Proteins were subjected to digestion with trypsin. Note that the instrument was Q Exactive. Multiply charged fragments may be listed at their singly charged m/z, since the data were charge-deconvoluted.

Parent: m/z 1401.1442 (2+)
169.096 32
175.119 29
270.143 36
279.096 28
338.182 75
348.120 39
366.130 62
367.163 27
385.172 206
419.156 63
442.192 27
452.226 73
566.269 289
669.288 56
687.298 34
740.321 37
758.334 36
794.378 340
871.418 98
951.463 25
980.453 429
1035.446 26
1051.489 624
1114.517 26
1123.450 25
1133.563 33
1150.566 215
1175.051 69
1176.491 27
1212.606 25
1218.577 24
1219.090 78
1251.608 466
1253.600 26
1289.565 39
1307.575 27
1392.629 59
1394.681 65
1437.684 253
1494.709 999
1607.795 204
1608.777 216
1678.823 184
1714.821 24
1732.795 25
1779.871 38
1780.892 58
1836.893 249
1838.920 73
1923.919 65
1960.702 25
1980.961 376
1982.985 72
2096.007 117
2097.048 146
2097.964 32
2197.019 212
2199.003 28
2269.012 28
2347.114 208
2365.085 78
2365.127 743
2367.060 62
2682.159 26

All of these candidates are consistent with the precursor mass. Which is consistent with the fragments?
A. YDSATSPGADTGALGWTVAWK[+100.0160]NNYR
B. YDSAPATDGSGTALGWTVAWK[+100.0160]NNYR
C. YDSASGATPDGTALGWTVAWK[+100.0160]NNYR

B.

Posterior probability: 0.90
Annotation:
169.10  AP internal
175.12  y1
270.14  PAT internal
279.10  b2
338.18  y2
348.12  b3-H2O
366.13  b3
385.17  PATD internal
419.16  b4-H2O
442.19  PATDG internal
452.23  y3
566.27  y4
794.38  y5
980.45  y6
1051.49  y7
1123.45  b12
1150.57  y8
1176.49  b13-H2O
1218.58  y22²⁺
1251.61  y9
1253.60  y23-NH3²⁺
1289.57  b14-H2O
1307.58  b14
1392.63  parent-NH3²⁺
1437.68  y10
1494.71  y11
1607.80  y12
1678.82  y13
1732.80  b18-H2O
1779.87  y14
1836.89  y15
1923.92  y16
1980.96  y17
2096.01  y18
2197.02  y19
2347.11  y21-H2O
2365.13  y21